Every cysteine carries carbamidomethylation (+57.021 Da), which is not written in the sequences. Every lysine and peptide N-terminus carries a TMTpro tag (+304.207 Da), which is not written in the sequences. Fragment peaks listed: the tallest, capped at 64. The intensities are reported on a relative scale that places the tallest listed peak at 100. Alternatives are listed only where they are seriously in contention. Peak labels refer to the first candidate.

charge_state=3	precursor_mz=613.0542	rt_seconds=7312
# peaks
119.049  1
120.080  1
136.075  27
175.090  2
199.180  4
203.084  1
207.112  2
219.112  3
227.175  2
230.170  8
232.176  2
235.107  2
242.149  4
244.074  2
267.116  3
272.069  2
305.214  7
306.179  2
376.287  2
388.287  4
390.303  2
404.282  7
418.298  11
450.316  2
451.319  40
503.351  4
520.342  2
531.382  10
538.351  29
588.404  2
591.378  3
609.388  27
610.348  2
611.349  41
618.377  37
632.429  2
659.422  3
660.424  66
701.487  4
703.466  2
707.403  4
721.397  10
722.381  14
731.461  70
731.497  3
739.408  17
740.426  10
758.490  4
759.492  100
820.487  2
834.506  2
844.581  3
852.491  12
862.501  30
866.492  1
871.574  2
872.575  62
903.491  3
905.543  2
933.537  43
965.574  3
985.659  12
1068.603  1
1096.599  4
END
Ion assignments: int(II-28) = 199.180 | int(II) = 227.175 | int(LQ) = 242.149 | cleaved tag = 305.214 | y2^2 = 306.179 | a1 = 390.303 | b1 = 418.298 | y1 = 451.319 | b2 = 531.382 | y2 = 611.349 | a3 = 632.429 | b3 = 660.424 | y3-18 = 721.397 | y3-17 = 722.381 | a4 = 731.497 | y3 = 739.408 | b4 = 759.492 | a5 = 844.581 | y4 = 852.491 | b5 = 872.575 | y5 = 965.574 | b6 = 985.659
Hits:
1. LLEVIILQCK - 0.99
Formula: C72[13C]14H151N15[15N]4O21S | Intensity explained: 54% | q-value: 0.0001

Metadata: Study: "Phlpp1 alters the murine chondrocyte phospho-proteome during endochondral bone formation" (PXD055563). The sample originates from Mus musculus. Conditions of this sample: material: chondrocytes; extract: total protein (unenriched); fraction: 12. The proteins underwent trypsin digestion. MS instrument: Orbitrap Fusion Lumos.